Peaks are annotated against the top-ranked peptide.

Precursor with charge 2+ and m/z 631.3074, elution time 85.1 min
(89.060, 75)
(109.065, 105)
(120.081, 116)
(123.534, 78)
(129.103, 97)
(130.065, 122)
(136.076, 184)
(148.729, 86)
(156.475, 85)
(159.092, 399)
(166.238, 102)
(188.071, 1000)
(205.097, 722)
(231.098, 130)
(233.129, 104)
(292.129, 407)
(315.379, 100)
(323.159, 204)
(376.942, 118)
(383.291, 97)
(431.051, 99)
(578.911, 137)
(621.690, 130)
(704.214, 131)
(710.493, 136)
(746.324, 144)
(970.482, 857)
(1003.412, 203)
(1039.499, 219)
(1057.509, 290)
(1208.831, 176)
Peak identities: 136.076 immonium Y, 159.092 immonium W, 205.097 y1, 292.129 b2, 970.482 b9, 1039.499 b10-H2O, 1057.509 b10
Matches:
* QYPPKMGPASW (prob. 90%)
Chemical formula: C59H84N14O15S | Calculated monoisotopic mass: 1260.5961 Da | Error: +3.3 ppm | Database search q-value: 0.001 | Protein: T-box transcription factor TBX21 (TBX21, Q9UL17) | Position in protein: 437-447 | Neutral mass: 1260.600 Da | Residues the ladder does not order: Q1-Y2, P3-A9

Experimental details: The biological material was derived from Homo sapiens. Sample details: material: lung tumor tissue; clinical group: non-small cell lung carcinoma; extract: MHC class I immunoprecipitation (W6/32), eluted peptides. No enzymatic digestion preceded the measurement of these peptides. Note that the instrument was orbitrap.